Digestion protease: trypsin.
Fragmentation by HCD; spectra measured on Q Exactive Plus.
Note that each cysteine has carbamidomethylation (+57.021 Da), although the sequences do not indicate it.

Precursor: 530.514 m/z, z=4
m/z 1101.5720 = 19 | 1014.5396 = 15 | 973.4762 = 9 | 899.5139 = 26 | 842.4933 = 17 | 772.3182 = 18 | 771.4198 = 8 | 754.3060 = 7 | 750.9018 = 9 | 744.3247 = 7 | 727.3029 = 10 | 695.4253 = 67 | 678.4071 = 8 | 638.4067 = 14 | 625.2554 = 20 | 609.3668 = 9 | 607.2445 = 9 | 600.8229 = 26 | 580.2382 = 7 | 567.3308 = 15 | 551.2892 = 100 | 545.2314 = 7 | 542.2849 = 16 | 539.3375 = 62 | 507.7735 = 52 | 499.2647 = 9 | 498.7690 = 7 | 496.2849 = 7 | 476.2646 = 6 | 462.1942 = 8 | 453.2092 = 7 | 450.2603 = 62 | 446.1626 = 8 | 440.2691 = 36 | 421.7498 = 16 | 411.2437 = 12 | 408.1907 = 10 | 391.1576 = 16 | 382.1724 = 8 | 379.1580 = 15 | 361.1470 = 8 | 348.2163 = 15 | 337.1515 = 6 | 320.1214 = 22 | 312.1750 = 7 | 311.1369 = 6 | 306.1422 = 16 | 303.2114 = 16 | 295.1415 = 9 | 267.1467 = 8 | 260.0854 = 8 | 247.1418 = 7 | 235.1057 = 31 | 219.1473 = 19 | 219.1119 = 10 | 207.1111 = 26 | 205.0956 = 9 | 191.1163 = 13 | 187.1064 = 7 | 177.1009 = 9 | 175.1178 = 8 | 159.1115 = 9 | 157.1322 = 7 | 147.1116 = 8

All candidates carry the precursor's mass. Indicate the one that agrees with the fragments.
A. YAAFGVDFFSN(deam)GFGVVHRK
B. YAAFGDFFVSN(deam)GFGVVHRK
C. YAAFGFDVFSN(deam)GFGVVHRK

B (YAAFGDFFVSN(deam)GFGVVHRK). Matching b and y ions: 18 for A, 21 for B and 19 for C.

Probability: 99%
Assigned peaks: 147.1116 y1; 303.2114 y2; 440.2691 y3; 539.3375 y4; 638.4067 y5; 695.4253 y6; 348.2163 y6++; 842.4933 y7; 421.7498 y7++; 899.5139 y8; 450.2603 y8++; 1014.5396 y9; 507.7735 y9++; 1101.5720 y10; 551.2892 y10++; 600.8229 y11++; 235.1057 b2; 306.1422 b3; 453.2092 b4; 625.2554 b6; 772.3182 b7; 499.2647 y9-NH3++; 542.2849 y10-H2O++; 607.2445 b6-H2O; 754.3060 b7-H2O; 207.1111 a2; 744.3247 a7; 159.1115 int. VS-CO; 177.1009 int. FG-CO; 187.1064 int. VS; 191.1163 int. AF-CO; 205.0956 int. FG; 219.1119 int. AF; 219.1473 int. FV-CO; 247.1418 int. FV; 260.0854 int. SN(deam)G; 267.1467 int. FF-CO; 295.1415 int. FF; 320.1214 int. FGD; 391.1576 int. AFGD